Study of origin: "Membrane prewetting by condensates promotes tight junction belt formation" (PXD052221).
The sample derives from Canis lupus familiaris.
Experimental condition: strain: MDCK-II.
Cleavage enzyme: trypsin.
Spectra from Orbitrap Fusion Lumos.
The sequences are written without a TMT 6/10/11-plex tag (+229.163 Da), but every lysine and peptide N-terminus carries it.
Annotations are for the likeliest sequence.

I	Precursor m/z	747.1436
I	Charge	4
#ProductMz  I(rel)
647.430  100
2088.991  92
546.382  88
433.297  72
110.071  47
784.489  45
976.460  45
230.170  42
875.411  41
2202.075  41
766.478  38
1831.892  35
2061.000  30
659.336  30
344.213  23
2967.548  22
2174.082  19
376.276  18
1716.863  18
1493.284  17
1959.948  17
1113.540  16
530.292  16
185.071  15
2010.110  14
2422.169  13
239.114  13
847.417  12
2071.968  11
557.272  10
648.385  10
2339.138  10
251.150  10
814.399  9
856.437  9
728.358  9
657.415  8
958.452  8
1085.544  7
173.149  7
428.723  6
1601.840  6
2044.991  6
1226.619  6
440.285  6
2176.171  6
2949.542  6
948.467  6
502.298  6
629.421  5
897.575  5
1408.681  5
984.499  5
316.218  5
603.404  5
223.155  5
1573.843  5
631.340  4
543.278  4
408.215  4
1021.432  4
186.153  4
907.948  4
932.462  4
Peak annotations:
y1 +K: 376.276
y2 +G: 433.297
y3 +L: 546.382
y4 +T: 647.430
y5 +H: 784.489
y6 +I: 897.575
y14: 2010.110
b1 +N: 344.213
b2 +W: 530.292
b3 +E: 659.336
b5 +SE: 875.411
b6 +T: 976.460
b10: 1601.840
b11 +D: 1716.863
b12 +D: 1831.892
b13 +Q: 1959.948
b14 +E: 2088.991
b15 +I: 2202.075
b16 +H: 2339.138
y4-H2O: 629.421
y5-H2O: 766.478
y6-H2O^2: 440.285
b4-H2O: 728.358
b6-H2O: 958.452
b14-NH3: 2071.968
b17-H2O: 2422.169
a1: 316.218
a2: 502.298
a3: 631.340
a5: 847.417
a6: 948.467
a10: 1573.843
a14: 2061.000
a15: 2174.082
p^2: 1493.284
IH-CO internal: 223.155
HT internal: 239.114
IH internal: 251.150
PGNKDD internal: 856.437
imm H: 110.071
whole tag: 230.170
Assignment: NWESETPGNKDDQEIHTLGK - 99%
Molecular formula: C121[13C]12H208N31[15N]3O43
Calculated monoisotopic mass: 2984.5448 Da
Bonds covered: 15 of 19
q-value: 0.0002
Precursor neutral mass: 2984.545 Da